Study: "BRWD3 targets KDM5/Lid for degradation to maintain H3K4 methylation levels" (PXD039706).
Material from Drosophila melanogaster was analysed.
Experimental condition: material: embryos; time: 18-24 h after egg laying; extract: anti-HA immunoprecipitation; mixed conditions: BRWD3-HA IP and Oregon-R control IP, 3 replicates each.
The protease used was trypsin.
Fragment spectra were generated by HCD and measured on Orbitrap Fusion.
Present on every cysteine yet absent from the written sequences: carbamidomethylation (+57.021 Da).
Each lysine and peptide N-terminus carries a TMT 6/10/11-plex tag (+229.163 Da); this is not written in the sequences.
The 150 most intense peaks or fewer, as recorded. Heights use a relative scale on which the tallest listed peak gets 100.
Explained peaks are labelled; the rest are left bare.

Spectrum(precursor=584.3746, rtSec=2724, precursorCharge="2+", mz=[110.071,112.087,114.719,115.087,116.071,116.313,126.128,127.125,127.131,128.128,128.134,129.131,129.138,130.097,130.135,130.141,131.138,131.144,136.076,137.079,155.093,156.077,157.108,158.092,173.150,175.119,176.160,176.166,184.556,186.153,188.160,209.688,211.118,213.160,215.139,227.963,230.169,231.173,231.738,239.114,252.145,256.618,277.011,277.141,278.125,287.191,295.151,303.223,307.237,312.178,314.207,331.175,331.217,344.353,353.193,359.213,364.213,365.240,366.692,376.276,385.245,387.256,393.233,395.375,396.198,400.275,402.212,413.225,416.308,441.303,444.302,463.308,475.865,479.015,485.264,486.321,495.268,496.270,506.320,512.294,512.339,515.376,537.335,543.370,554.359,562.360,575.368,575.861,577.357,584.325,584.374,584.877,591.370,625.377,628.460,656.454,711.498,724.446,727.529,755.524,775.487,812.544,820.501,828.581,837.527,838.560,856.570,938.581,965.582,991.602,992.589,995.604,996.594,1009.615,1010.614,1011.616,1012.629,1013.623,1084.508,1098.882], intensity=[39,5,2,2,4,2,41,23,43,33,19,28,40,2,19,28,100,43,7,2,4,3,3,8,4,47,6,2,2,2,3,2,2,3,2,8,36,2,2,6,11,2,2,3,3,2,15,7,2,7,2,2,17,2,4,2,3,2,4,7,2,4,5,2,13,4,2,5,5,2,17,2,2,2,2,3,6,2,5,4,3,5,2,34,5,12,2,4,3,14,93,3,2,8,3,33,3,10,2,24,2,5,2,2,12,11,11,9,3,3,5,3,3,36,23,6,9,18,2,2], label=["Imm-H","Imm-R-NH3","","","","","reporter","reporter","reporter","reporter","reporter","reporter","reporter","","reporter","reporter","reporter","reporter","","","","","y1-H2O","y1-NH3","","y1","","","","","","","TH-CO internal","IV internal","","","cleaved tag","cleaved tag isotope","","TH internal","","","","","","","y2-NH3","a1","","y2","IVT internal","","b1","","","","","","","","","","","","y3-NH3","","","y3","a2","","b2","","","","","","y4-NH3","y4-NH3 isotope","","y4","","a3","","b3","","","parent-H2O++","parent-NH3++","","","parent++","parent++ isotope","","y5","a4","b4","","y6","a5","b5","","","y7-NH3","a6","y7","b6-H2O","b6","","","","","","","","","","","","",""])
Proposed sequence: TIVIVTHR (prob. 0.99)
Matched intensity: 74% | Neutral mass: 1166.735 Da | Order not shown by the fragments: none